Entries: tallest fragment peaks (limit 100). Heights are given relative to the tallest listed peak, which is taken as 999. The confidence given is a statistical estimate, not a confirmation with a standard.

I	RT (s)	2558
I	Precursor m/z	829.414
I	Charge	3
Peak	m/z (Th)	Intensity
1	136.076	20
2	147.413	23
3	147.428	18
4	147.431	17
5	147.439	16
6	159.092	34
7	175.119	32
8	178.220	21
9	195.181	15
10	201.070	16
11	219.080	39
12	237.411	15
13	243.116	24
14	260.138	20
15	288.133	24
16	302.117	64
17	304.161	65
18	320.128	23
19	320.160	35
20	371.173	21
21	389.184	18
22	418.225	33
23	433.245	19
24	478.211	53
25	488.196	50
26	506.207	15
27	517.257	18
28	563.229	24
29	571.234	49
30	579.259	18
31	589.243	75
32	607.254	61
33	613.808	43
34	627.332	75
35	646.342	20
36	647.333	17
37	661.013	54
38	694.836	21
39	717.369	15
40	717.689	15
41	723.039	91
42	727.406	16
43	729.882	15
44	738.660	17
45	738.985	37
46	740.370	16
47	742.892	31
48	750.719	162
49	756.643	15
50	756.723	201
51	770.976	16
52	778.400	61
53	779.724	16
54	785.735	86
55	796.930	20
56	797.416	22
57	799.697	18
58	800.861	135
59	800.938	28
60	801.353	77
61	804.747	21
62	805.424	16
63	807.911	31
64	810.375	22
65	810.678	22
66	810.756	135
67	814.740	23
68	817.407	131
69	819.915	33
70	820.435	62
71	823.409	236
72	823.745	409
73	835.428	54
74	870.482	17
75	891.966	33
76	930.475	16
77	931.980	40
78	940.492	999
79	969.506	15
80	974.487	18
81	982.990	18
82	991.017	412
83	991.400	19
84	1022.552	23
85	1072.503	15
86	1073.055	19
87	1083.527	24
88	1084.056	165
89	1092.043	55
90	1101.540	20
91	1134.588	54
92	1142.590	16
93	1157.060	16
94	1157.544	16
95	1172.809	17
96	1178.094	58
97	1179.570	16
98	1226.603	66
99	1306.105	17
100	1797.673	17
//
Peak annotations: 175.12 = y_1 +R, 304.16 = y_2 +E, 418.23 = y_6^2, 778.40 = y_12^2, 891.97 = y_14^2 +LN, 940.49 = y_15^2 +P, 991.02 = y_16^2 +T, 1084.06 = y_17^2 +W, 723.04 = y_17^3, 1134.59 = y_18^2 +T, 756.72 = y_18^3, 1178.09 = y_19^2 +S, 785.74 = y_19^3, 219.08 = b_2 +MS, 320.13 = b_3 +T, 506.21 = b_4 +W, 607.25 = b_5 +T, 1092.04 = b_18^2, 931.98 = y_15-NH3^2, 201.07 = b_2-H2O, 302.12 = b_3-H2O, 488.20 = b_4-H2O, 589.24 = b_5-H2O, 1083.53 = b_18-NH3^2, 478.21 = a_4, 579.26 = a_5, 823.41 = precursor-H2O^3, 823.75 = precursor-NH3^3, 260.14 = TW-CO internal, 288.13 = TW internal, 371.17 = TWT-H2O internal, 389.18 = TWT internal, 159.09 = Imm-W
Candidate sequences:
1) MSTWTPLNHQLLNDRVFEER: almost certain
Chemical formula: C109H168N32O33S; Monoisotopic mass: 2485.2172 Da; Explained intensity: 63%

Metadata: Fragmentation used: HCD. Source: synthetic peptides.